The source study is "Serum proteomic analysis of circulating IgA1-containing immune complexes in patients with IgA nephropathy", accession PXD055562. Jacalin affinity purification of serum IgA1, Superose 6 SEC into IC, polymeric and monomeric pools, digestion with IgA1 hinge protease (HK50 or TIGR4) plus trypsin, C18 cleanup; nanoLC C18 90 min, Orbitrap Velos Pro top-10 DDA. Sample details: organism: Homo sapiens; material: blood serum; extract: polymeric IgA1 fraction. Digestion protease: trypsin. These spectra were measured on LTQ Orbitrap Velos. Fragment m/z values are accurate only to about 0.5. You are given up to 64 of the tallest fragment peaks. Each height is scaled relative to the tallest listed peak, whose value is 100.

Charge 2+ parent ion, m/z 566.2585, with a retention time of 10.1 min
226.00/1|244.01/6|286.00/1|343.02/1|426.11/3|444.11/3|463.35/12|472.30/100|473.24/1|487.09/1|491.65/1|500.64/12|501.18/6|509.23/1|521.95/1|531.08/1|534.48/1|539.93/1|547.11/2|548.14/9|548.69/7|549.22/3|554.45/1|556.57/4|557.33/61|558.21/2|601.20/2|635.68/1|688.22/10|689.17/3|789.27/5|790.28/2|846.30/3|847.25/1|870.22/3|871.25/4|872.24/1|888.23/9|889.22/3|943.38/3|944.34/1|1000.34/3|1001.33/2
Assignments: 244.01: y_2, 426.11: b_5-H2O, 444.11: b_5, 463.35: y_9-H2O^2, 472.30: y_9^2, 500.64: y_10^2, 557.33: parent-H2O^2, 601.20: y_5, 688.22: y_6, 689.17: y_6 iso1, 789.27: y_7, 790.28: y_7 iso1, 846.30: y_8, 847.25: y_8 iso1, 870.22: b_9-H2O, 871.25: b_9-NH3, 872.24: b_9-NH3 iso1, 888.23: b_9, 889.22: b_9 iso1, 943.38: y_9, 944.34: y_9 iso1, 1000.34: y_10, 1001.33: y_10 iso1
Rank 1: MGPGTSNNEPK, probability 99%
PTMs: none | Molecular formula: C45H74N14O18S | Calculated mass: 1130.5026 Da | Precursor neutral mass: 1130.502 Da | Order taken from the database: N7-E9, P10-K11